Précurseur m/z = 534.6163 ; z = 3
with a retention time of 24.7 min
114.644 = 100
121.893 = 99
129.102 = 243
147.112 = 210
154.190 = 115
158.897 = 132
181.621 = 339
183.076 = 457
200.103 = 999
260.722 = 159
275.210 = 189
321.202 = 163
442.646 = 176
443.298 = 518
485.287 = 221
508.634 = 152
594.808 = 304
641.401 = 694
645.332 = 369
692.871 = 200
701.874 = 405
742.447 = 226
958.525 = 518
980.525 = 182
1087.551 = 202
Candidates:
  AQITTETDTPTPAKK - 99%
Calculated mass: 1600.8308 Da; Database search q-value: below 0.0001; Observed mass: 1600.827 Da; Stretches of unproven order: A1-Q2, T7-D8, P10-T11, P12-A13
Matched peaks:
129.102: y1-H2O
147.112: y1
183.076: b2-NH3
200.103: b2
275.210: y2
321.202: y6++
443.298: y4
594.808: y11++
641.401: y6
645.332: y12++
692.871: y13-H2O++
701.874: y13++
742.447: y7
958.525: y9
1087.551: y10

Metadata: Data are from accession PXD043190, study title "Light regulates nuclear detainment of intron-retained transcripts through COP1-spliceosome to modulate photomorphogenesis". Biological source: Arabidopsis thaliana. Recorded for this sample: genotype: DCS2 overexpression (YFP tag); treatment: immunoprecipitation bait DCS2 (YFP tag). The protein sample was treated with trypsin for digestion. The instrument in this experiment was Orbitrap Fusion; ions were fragmented by HCD.